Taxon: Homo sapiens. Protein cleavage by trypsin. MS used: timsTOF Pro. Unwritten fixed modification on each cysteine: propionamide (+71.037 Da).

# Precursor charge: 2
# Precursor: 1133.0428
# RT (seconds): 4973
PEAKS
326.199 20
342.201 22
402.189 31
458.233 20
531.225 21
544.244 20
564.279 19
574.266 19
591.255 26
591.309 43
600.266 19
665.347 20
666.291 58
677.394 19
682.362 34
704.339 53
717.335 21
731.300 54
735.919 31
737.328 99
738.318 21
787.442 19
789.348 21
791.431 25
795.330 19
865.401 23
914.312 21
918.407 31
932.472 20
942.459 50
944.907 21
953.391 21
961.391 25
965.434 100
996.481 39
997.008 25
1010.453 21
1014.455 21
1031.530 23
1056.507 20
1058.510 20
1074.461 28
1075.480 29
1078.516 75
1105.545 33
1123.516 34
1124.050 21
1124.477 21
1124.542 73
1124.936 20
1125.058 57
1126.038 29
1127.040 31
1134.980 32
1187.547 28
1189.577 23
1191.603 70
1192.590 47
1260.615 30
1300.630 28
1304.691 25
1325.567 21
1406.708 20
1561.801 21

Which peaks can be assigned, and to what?
666.291 -> y6 | 737.328 -> y7 | 965.434 -> y9 | 1078.516 -> y10 | 1191.603 -> y11 | 1304.691 -> y12 | 932.472 -> y17++ | 996.481 -> y18++ | 531.225 -> b4 | 731.300 -> b6 | 961.391 -> b8 | 1074.461 -> b9 | 1187.547 -> b10 | 1300.630 -> b11 | 1124.050 -> precursor-H2O++ | 1124.542 -> precursor-NH3++ | 342.201 -> int(LID)

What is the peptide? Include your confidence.
CVQEAEETLLIDIASNSGCK
Conf.: almost certain, 99%

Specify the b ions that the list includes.
b4, b6, b8, b9, b10 and b11.